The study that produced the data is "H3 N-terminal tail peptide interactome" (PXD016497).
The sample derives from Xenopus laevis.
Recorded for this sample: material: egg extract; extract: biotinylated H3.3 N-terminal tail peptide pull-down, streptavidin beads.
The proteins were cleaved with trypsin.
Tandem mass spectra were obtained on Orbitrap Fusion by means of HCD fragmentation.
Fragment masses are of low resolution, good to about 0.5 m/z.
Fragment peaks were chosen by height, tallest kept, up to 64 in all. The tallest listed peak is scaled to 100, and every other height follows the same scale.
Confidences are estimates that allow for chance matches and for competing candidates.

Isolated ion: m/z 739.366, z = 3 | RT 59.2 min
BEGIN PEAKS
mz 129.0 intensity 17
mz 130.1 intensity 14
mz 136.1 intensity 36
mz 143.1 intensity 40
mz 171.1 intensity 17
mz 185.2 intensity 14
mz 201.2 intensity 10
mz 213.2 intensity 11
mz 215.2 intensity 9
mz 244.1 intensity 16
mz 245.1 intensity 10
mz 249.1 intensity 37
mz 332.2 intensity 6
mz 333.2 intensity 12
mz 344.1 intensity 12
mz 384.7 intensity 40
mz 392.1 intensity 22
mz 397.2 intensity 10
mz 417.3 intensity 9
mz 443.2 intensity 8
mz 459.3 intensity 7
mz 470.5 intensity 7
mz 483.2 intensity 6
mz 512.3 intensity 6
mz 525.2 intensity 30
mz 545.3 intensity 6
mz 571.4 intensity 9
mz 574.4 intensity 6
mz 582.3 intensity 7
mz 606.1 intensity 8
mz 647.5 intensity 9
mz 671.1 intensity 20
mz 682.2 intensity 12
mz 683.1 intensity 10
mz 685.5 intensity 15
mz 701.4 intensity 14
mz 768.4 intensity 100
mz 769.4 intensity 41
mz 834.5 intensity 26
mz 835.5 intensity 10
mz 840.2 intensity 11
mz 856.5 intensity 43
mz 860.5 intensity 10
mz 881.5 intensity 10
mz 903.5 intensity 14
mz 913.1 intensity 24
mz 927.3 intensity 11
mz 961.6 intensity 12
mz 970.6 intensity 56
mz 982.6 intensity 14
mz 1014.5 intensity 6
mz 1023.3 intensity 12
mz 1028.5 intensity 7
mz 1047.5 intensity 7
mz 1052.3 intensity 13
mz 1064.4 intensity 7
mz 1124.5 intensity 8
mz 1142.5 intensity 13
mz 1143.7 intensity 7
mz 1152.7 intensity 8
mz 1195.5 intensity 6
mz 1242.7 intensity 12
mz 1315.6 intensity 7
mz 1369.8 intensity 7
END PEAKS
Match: AVDENGWEYGLTIPPDSKPK (confidence 0.99)
Mods: none
Backbone bonds with an ion: 10 of 19
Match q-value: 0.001
Peaks accounted for:
mz,ion
244.1,y2+
459.3,y4+
574.4,y5+
671.1,y6+
768.4,y7+
384.7,y7++
881.5,y8+
982.6,y9+
1152.7,y11+
1315.6,y12+
1023.3,y18++
171.1,b2+
1064.4,b9+
129.0,y1-H2O+
1014.5,y18-H2O++
397.2,b4-H2O+
512.3,b5-NH3+
1047.5,b9-NH3+
143.1,a2+
136.1,imm(Y)
769.4,y7+ iso1